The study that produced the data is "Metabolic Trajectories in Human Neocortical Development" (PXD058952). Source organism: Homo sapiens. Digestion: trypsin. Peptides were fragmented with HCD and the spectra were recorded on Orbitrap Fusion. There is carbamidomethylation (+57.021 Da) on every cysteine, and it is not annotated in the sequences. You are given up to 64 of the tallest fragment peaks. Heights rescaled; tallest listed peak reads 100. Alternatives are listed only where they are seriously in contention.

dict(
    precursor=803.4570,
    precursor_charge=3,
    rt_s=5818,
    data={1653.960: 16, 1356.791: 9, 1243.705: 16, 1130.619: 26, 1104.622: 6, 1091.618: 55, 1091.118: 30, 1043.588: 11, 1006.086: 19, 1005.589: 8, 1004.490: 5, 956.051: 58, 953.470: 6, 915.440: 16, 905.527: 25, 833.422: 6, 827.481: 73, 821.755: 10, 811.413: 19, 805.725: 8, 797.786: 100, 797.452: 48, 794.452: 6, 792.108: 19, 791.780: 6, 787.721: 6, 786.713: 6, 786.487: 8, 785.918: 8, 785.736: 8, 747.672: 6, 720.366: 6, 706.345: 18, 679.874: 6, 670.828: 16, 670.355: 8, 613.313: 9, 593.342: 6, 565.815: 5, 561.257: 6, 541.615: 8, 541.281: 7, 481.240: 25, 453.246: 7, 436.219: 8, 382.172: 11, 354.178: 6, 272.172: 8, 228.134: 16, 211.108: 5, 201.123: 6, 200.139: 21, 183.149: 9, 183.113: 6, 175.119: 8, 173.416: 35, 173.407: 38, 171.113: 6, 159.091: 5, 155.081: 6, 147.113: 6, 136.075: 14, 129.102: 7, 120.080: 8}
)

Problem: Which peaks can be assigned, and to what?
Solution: 175.119: y1 | 786.487: y7 | 1043.588: y9 | 1130.619: y10 | 565.815: y10 2+ | 1243.705: y11 | 1356.791: y12 | 1653.960: y15 | 827.481: y15 2+ | 905.527: y16 2+ | 956.051: y17 2+ | 1005.589: y18 2+ | 1091.118: y20 2+ | 228.134: b2 | 211.108: b2-NH3 | 382.172: b4-NH3 | 481.240: b5-NH3 | 200.139: a2 | 797.452: precursor-H2O 3+ | 797.786: precursor-NH3 3+ | 183.113: internal VT-H2O | 201.123: internal VT | 1006.086: y18 2+ isotope | 1091.618: y20 2+ isotope

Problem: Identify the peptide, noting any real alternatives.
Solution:
- QVGNVTK(fo)PTVIISQEGDKVVIR (confidence 90%)

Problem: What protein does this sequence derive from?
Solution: Fatty acid-binding protein, brain (FABP7, O15540), residues 32 to 53.

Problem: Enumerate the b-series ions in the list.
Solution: b2.